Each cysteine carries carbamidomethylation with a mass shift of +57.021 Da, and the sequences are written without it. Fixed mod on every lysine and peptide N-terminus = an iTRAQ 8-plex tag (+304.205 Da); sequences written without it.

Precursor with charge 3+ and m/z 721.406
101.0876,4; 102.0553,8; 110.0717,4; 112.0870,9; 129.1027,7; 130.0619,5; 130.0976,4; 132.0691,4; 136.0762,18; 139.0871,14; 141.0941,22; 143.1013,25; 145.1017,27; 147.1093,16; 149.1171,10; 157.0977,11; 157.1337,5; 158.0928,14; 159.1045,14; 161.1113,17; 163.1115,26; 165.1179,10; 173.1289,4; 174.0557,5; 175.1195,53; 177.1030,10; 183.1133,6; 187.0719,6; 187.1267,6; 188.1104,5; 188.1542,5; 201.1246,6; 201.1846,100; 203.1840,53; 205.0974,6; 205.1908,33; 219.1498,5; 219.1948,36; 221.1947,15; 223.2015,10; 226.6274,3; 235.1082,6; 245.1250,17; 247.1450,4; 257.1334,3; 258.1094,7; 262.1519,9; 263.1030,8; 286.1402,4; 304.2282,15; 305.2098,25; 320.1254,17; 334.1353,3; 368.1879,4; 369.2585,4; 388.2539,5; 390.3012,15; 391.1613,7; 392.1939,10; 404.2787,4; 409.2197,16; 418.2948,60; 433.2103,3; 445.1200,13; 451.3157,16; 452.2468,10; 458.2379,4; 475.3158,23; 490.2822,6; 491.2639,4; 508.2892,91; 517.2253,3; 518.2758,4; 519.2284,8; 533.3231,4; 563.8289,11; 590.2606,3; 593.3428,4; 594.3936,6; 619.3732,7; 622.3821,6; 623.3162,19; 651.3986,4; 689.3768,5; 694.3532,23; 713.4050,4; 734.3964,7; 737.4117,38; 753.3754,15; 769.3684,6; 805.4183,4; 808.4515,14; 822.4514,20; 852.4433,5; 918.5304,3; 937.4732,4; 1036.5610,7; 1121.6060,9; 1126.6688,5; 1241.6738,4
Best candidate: LGFDAIDKADVFSR [almost certain]
Modifications: only the fixed ones
Share of listed intensity explained: 41%
Backbone bonds with an ion: 13 of 13
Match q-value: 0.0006
Protein match: Splicing factor, arginine/serine-rich 14 (Predicted) (Sugp2, A6KA71)
Location: 304-317
Residues the ladder does not order: none
What each peak is:
- 112.0870: immonium R-NH3
- 158.0928: y(1)-NH3
- 175.1195: y(1)
- 245.1250: y(2)-NH3
- 262.1519: y(2)
- 286.1402: internal ADV
- 305.2098: cleaved tag
- 320.1254: internal GFD
- 334.1353: internal FDA
- 390.3012: a(1)
- 391.1613: internal GFDA
- 392.1939: y(3)-NH3
- 409.2197: y(3)
- 418.2948: b(1)
- 433.2103: internal ADVF
- 475.3158: b(2)
- 490.2822: y(4)-H2O
- 491.2639: y(4)-NH3
- 508.2892: y(4)
- 563.8289: y(7) 2+
- 594.3936: a(3)
- 619.3732: internal DKA
- 622.3821: b(3)
- 623.3162: y(5)
- 694.3532: y(6)
- 713.4050: y(10) 2+
- 734.3964: internal DKAD
- 737.4117: b(4)
- 808.4515: b(5)
- 1036.5610: b(7)
- 1126.6688: y(7)
- 1241.6738: y(8)

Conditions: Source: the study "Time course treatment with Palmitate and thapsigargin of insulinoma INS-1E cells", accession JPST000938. The sample is from Rattus rattus. The sample: material: INS-1E insulinoma cells; strain: INS-1E. Digested with trypsin. Acquisition: HCD on LTQ Orbitrap Velos.